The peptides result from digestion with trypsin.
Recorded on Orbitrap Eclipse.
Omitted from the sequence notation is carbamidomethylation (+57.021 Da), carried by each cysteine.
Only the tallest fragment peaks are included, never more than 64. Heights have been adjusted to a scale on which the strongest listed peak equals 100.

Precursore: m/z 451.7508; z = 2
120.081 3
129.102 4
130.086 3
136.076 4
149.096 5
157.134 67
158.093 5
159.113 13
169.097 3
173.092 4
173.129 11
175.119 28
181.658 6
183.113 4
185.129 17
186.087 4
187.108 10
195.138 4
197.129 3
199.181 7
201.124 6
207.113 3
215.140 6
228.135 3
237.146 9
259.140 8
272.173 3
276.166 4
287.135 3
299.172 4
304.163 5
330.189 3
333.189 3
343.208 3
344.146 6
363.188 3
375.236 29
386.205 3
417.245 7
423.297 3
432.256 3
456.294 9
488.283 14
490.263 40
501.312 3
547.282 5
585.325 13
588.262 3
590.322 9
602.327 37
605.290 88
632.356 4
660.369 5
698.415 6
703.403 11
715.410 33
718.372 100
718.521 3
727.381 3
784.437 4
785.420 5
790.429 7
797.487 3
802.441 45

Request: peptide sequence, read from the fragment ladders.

The precursor, m/z 451.7508 with charge state 2+, has neutral mass 901.487 Da.

y series from the C-terminal end, starting value H2O + H+ (19.018):
y1 175.119: +156.101 = R
y2 276.166: +101.047 = T
y3 375.236: +99.070 = V
y4 490.263: +115.027 = D
y5 605.290: +115.027 = D
y6 718.372: +113.082 = L/I
Delta (MH+ - last y): 184.12 = a gap that could be A + L/I

These steps get as far as [184.12 Da]LDDVTR, leaving the gaps open. L is written for L/I.

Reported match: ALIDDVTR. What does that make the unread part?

Gap 184.12 -> AL (184.121)
Total: 901.487 Da calculated, 901.487 Da from the precursor.

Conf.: 0.99
Peak assignments:
- 157.13: a2+
- 158.09: y1-NH3+
- 173.13: internal VT-CO
- 175.12: y1+
- 183.11: internal VT-H2O
- 185.13: b2+
- 201.12: internal VT
- 259.14: y2-NH3+
- 276.17: y2+
- 344.15: internal IDD
- 375.24: y3+
- 490.26: y4+
- 588.26: y5-NH3+
- 605.29: y5+
- 718.37: y6+
Likely co-fragmented peptide: VSLNALER (2+, m/z 451.26): b2+ 187.11, y2+ 304.16, y3+ 417.25, y4+ 488.28, y5+ 602.33, y6+ 715.41, y7+ 802.44